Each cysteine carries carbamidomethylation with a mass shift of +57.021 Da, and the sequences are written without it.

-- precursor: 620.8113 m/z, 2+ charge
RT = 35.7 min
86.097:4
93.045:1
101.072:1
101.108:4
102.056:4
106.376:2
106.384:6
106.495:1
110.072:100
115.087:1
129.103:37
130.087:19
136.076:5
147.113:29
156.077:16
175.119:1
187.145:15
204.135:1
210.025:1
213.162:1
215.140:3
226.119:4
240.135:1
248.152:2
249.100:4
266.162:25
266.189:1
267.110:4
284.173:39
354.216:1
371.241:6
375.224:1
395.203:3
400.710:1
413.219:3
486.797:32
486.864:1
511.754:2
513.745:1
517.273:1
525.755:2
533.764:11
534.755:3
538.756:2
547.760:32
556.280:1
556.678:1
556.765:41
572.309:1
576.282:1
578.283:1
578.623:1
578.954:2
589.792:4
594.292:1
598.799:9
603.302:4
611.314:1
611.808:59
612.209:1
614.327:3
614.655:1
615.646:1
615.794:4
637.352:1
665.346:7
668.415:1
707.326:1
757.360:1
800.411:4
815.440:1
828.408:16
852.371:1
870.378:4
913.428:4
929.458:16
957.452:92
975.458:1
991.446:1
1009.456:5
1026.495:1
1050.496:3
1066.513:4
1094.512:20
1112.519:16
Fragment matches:
110.072: imm. H
957.452: b7
611.808: p-H2O²⁺
284.173: y2
129.103: y1-H2O
547.760: b8²⁺
147.113: y1
266.162: y2-H2O
1094.512: b8
130.087: y1-NH3
929.458: a7
828.408: b6
187.145: a2
665.346: b5
371.241: b3
136.076: imm. Y
1009.456: y7-NH3
1066.513: a8
101.108: imm. K
267.110: EH internal
800.411: a6
870.378: y6
86.097: imm. L/I
102.056: imm. E
249.100: EH-H2O internal
215.140: b2
413.219: y3
395.203: y3-H2O
538.756: b8-H2O²⁺
852.371: y6-H2O
637.352: a5
576.282: y4
1026.495: y7
513.745: y7²⁺
517.273: b4-NH3
707.326: y5
354.216: b3-NH3
Leading candidate: TIRYMYEHK (confident)
PTMs: none
Molecular formula: C56H85N15O15S
Monoisotopic mass: 1239.6070 Da
Bond coverage: 7 of 8
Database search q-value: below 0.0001
Protein: Legumain (Lgmn, O89017)
Residues: 171-179
Measured neutral mass: 1239.608 Da
Residues whose order the peaks leave open: T1-I2

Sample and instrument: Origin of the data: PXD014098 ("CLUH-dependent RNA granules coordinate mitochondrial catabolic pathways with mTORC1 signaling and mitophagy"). Sample: Mus musculus. Sample conditions: material: primary hepatocytes; genotype: liver-specific Cluh knockout. Protein digestion was performed with trypsin. Spectra from Q Exactive, fragmentation method HCD.